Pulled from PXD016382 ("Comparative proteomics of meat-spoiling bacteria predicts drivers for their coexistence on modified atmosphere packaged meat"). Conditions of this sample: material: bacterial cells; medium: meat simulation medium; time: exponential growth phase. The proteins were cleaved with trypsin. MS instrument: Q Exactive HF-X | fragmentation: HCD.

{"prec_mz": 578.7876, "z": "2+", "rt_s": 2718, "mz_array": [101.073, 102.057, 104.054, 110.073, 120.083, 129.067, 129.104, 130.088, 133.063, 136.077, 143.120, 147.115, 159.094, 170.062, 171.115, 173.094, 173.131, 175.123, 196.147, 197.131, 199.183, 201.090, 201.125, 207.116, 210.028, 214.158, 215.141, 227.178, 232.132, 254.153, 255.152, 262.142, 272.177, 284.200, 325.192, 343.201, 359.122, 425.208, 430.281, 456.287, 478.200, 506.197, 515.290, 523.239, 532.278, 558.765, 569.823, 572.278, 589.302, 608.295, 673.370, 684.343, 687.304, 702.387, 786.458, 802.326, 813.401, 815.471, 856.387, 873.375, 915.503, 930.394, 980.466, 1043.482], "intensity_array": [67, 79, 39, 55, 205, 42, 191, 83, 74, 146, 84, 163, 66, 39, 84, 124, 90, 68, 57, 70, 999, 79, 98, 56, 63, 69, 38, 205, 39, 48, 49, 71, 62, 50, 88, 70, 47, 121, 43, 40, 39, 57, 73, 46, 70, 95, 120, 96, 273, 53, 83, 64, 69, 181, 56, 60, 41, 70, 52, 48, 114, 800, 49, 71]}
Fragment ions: 199.183: a2 | 930.394: y8 | 227.178: b2 | 120.083: immonium F | 129.104: y1-H2O | 147.115: y1 | 136.077: immonium Y | 425.208: y3 | 572.278: y4 | 130.088: y1-NH3 | 1043.482: y9 | 262.142: y2 | 687.304: y5 | 101.073: int(GA-CO) | 802.326: y6 | 284.200: b3 | 873.375: y7 | 359.122: int(GADD) | 129.067: int(GA)
Candidates, best first:
1. LIGADDFYDK | 99%
Mods: none
Formula: C53H77N11O18
Calculated mass: 1155.5448 Da
Precursor error: +13.7 ppm
Measured neutral mass: 1155.561 Da
Stretches of unproven order: none
Probable co-eluting peptide: GITALIGPSGSGK (2+), giving 171.115: b2 | 343.201: b4 | 456.287: b5 | 532.278: y6 | 589.302: y7 | 702.387: y8 | 815.471: y9